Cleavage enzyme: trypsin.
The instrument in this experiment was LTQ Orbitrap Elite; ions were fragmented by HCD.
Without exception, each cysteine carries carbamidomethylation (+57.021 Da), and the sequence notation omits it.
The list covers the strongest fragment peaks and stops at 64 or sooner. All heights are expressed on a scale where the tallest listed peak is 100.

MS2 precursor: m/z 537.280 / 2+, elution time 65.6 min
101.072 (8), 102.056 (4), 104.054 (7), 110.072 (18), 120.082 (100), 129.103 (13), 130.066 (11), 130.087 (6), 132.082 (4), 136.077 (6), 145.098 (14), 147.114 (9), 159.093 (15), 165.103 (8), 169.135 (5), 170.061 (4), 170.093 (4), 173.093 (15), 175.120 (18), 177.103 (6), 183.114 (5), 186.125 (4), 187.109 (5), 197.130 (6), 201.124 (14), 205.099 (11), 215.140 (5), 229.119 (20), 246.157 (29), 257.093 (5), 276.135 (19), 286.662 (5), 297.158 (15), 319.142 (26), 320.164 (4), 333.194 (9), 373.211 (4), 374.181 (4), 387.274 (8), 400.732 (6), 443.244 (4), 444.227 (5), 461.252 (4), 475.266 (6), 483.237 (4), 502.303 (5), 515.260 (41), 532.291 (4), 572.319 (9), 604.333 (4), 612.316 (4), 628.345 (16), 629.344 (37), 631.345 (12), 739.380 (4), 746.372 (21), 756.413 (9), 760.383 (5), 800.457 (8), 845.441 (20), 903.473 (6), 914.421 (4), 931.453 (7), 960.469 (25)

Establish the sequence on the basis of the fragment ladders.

For the precursor at m/z 537.280 in charge state 2+, the neutral mass is 1072.545 Da.

y series, read from the C-terminus, beginning at water plus a proton (19.018):
y1 175.120: +156.102 = R
y3 387.274: +212.154 = a gap that may be L/I + V (this step gives no order)
y4 502.303: +115.029 = D
y5 631.345: +129.042 = E
y6 746.372: +115.027 = D
y7 845.441: +99.069 = V
y8 960.469: +115.028 = D
How far from the last y ion to MH+? 113.08 = L/I

Reading, N- to C-terminus: LDVDED{212.154}R (unresolved stretches are given as masses). Read L as L or I.

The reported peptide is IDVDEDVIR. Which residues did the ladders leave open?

212.154 = VI (calculated 212.152)
The whole peptide comes to 1072.540 Da, against 1072.545 measured.

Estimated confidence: very strong, 99%
Assigned peaks:
102.056 → immonium E
175.120 → y(1)
201.124 → a(2)
229.119 → b(2)
387.274 → y(3)
502.303 → y(4)
631.345 → y(5)
746.372 → y(6)
845.441 → y(7)
960.469 → y(8)